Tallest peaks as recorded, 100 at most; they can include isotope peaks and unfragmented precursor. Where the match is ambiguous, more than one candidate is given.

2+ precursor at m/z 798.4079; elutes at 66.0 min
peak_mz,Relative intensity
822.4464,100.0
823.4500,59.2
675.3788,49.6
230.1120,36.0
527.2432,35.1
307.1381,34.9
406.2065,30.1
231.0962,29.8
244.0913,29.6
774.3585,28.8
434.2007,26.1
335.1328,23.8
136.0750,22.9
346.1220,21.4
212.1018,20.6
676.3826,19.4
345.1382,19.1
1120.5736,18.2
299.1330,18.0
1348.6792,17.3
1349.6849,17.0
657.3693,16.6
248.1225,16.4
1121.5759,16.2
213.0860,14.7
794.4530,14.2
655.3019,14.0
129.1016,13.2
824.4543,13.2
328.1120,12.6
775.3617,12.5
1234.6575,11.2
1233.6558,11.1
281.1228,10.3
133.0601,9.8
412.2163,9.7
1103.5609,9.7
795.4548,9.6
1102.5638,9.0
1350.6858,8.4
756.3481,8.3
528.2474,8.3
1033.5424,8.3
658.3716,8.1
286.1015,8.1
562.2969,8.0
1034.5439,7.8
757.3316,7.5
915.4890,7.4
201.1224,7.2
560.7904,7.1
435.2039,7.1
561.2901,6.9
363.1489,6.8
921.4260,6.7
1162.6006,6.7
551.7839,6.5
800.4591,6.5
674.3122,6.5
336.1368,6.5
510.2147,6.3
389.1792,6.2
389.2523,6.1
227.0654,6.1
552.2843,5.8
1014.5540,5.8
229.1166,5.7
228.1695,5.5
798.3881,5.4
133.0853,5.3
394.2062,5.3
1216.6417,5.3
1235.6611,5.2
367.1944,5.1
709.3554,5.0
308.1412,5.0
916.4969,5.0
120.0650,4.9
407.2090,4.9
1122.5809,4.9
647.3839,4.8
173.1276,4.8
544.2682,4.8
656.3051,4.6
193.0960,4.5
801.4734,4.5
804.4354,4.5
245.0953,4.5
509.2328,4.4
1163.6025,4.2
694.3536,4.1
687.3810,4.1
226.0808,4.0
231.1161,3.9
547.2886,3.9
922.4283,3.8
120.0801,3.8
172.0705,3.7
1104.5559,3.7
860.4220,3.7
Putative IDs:
1. GGGYVKLFPNSLDQT (confidence 0.99)
Modified residues: none | Formula: C72H110N18O23 | Monoisotopic mass: 1594.7991 Da | Explained intensity: 86% | Bonds covered: 11 of 14 | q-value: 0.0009 | Species: Homo sapiens | Residues whose order the peaks leave open: P9-N10
Assigned peaks: 120.0650 = y1, 120.0801 = imm F, 136.0750 = imm Y, 172.0705 = b3, 173.1276 = int. SL-CO, 201.1224 = int. SL, 212.1018 = int. PN, 228.1695 = int. VK, 229.1166 = int. LD, 230.1120 = y2-H2O, 231.0962 = y2-NH3, 231.1161 = y2-H2O iso1, 244.0913 = int. DQ, 245.0953 = int. DQ iso1, 248.1225 = y2, 281.1228 = int. PNS-H2O, 299.1330 = int. PNS, 307.1381 = a4, 308.1412 = a4 iso1, 335.1328 = b4, 336.1368 = b4 iso1, 345.1382 = y3-H2O, 346.1220 = y3-NH3, 363.1489 = y3, 389.2523 = int. KLF, 406.2065 = a5, 407.2090 = a5 iso1, 412.2163 = int. PNSL, 434.2007 = b5, 435.2039 = b5 iso1, 527.2432 = int. PNSLD, 528.2474 = int. PNSLD iso1, 551.7839 = b11-H2O^2+, 552.2843 = b11-H2O^2+ iso1, 560.7904 = b11^2+, 561.2901 = b11^2+ iso1, 562.2969 = b6, 647.3839 = a7, 655.3019 = int. PNSLDQ, 656.3051 = int. PNSLDQ iso1, 657.3693 = b7-H2O, 658.3716 = b7-H2O iso1, 675.3788 = b7, 676.3826 = b7 iso1, 756.3481 = y7-H2O, 757.3316 = y7-NH3, 774.3585 = y7, 775.3617 = y7 iso1, 794.4530 = a8, 795.4548 = a8 iso1, 804.4354 = b8-H2O, 822.4464 = b8, 823.4500 = b8 iso1, 824.4543 = b8 iso2, 921.4260 = y8, 922.4283 = y8 iso1, 1033.5424 = b10, 1034.5439 = b10 iso1, 1102.5638 = b11-H2O, 1103.5609 = b11-H2O iso1, 1104.5559 = b11-H2O iso2, 1120.5736 = b11, 1121.5759 = b11 iso1, 1122.5809 = b11 iso2, 1162.6006 = y10, 1163.6025 = y10 iso1, 1233.6558 = b12, 1234.6575 = b12 iso1, 1235.6611 = b12 iso2, 1348.6792 = b13, 1349.6849 = b13 iso1, 1350.6858 = b13 iso2

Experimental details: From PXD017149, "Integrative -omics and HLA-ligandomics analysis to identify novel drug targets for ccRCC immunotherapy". Species of origin: Homo sapiens. Sample details: material: tumor tissue; clinical group: clear cell renal cell carcinoma; extract: HLA class II peptides (Tü39 and L243 immunoprecipitation). Digestion: none; peptides measured without protease treatment. Spectra were acquired by HCD fragmentation; the instrument was LTQ Orbitrap.